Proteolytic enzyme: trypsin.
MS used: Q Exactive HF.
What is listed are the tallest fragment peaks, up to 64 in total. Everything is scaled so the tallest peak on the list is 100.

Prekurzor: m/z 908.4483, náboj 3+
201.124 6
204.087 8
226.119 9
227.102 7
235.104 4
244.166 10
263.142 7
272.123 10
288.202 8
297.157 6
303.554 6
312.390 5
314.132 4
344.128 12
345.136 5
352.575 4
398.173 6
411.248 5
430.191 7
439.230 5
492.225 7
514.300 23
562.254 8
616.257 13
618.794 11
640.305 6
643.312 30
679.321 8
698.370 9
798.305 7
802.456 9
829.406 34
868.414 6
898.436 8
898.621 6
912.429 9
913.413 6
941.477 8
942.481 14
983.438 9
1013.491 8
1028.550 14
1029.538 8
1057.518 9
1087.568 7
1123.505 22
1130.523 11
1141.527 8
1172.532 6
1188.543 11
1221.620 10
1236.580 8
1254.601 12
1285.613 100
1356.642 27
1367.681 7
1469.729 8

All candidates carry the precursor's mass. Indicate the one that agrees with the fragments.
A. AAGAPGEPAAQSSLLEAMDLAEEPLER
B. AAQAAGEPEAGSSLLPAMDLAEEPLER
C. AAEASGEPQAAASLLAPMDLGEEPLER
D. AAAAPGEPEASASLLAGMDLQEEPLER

Chosen: C (AAEASGEPQAAASLLAPMDLGEEPLER).

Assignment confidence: confident
Annotated peaks: 201.124: SL internal | 226.119: PQ internal | 227.102: EP internal | 272.123: b3 | 297.157: PQA internal | 344.128: PMD internal | 430.191: b5 | 439.230: PQAAA internal | 514.300: y4 | 616.257: b7 | 643.312: y11++ | 829.406: y7 | 942.481: y8 | 983.438: b11 | 1057.518: y9 | 1123.505: b13-H2O | 1141.527: b13 | 1188.543: y10 | 1236.580: b14-H2O | 1254.601: b14 | 1285.613: y11 | 1356.642: y12 | 1367.681: b15 | 1469.729: y13